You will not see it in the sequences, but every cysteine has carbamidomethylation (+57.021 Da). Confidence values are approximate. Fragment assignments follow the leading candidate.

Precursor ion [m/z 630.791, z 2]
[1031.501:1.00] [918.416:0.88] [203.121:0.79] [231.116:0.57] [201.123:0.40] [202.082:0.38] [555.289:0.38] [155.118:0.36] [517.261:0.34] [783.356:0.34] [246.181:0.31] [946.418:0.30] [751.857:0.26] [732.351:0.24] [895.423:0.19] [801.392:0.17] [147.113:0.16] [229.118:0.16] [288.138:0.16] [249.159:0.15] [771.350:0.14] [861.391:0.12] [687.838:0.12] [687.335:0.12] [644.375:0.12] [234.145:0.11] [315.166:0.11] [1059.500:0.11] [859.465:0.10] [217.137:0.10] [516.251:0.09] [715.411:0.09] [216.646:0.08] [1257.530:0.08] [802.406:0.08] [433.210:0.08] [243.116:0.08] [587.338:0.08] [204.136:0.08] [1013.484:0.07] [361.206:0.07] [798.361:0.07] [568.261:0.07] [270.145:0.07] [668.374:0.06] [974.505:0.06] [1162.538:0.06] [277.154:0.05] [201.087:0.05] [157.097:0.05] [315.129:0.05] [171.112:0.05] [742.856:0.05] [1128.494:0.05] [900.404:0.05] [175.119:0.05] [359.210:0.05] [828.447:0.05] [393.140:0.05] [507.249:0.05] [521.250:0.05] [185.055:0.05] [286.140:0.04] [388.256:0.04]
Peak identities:
* 147.113 = y(1) +K
* 568.261 = y(4) +YEE
* 783.356 = y(6) +SQ
* 946.418 = y(7) +Y
* 1059.500 = y(8) +L
* 202.082 = b(2) +SN
* 315.166 = b(3) +L
* 521.250 = y(8)-H2O^2
* 185.055 = b(2)-NH3
Best match: SNLYSQYEEK - probable
Modified residues: none
Cleavages seen: 5 of 9
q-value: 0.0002
Taxon: Bos taurus

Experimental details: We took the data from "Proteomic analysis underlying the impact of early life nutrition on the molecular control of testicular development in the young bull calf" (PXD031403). The biological source of the sample is Bos taurus. Recorded for this sample: material: testes parenchyma. Digestion of the proteins employed trypsin. Fragmentation: HCD; instrument: Q Exactive.